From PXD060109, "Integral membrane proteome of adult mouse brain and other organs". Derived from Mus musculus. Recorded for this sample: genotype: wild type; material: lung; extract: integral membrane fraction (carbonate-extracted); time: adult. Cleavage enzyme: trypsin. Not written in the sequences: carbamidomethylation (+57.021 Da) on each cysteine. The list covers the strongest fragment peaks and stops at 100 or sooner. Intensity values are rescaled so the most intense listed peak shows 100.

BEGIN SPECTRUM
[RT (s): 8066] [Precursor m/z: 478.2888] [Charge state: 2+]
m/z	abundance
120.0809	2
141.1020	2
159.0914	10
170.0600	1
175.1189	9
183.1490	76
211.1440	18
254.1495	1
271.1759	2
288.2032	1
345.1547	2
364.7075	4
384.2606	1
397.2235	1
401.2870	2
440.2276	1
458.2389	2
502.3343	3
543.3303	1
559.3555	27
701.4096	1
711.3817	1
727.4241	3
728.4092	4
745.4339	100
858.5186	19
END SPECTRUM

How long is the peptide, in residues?
The peptide is 8 residues long.

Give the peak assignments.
[(159.0914, "immonium W"), (175.1189, "y1"), (183.1490, "a2"), (211.1440, "b2"), (271.1759, "y2-NH3"), (288.2032, "y2"), (345.1547, "int WGT"), (364.7075, "y6-NH3(2+)"), (384.2606, "y3-NH3"), (397.2235, "b3"), (401.2870, "y3"), (458.2389, "int IWGT"), (502.3343, "y4"), (559.3555, "y5"), (727.4241, "y6-H2O"), (728.4092, "y6-NH3"), (745.4339, "y6"), (858.5186, "y7")]

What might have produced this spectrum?
* PIWGTLIR [99%]